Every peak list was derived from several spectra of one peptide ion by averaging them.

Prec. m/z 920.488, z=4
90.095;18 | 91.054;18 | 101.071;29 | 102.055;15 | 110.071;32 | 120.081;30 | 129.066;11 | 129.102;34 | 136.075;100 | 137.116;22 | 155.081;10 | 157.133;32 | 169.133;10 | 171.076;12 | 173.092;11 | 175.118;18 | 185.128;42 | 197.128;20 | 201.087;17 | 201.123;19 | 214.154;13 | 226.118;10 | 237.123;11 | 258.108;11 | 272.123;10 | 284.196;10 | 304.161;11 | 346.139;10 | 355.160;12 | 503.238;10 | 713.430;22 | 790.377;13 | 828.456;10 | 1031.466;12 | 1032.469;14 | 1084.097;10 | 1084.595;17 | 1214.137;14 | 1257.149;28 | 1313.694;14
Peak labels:
175.118,y(1)
713.430,y(7)
828.456,y(8)
1084.097,y(21)^2
1257.149,y(25)^2
1313.694,y(26)^2
185.128,b(2)
284.196,b(3)
157.133,a(2)
272.123,int. DGV
355.160,int. PQE
101.071,Imm-Q
102.055,Imm-E
1084.595,y(21)^2 isotope
Proposed sequence: AIVQLEDGVQISSGDTLARIPQESGGTKDITGGLPR 0.60; other 0.40

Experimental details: Organism(s): Escherichia coli. Fragmentation was carried out by HCD.